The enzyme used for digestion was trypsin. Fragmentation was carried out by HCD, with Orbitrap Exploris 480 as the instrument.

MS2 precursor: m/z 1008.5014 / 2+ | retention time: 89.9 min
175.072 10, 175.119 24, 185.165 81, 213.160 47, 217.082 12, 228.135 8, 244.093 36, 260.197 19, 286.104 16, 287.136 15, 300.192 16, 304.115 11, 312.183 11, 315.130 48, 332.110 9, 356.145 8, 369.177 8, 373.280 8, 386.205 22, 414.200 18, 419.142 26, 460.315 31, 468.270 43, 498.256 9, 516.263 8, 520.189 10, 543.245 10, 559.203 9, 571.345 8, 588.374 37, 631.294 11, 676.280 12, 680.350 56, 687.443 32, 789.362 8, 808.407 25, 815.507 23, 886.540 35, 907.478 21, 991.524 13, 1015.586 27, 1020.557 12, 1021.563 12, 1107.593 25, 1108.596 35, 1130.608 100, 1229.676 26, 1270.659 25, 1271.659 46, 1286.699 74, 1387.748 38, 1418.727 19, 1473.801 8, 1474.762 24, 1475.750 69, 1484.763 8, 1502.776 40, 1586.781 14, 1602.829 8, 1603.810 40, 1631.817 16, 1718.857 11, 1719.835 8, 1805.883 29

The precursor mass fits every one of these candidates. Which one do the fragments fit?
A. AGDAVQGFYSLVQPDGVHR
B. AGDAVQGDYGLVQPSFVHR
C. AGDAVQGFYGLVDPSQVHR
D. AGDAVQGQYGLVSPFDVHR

Candidate A: AGDAVQGFYSLVQPDGVHR.

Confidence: secure, 99%
Fragment ions: {"175.119": "y1", "312.183": "y2", "468.270": "y4", "680.350": "y6", "808.407": "y7", "907.478": "y8", "1020.557": "y9", "1107.593": "y10", "1270.659": "y11", "1474.762": "y13", "244.093": "b3", "315.130": "b4", "414.200": "b5", "287.136": "a4", "386.205": "a5", "300.192": "internal-SLV", "369.177": "internal-PDGV", "1021.563": "y9 13C"}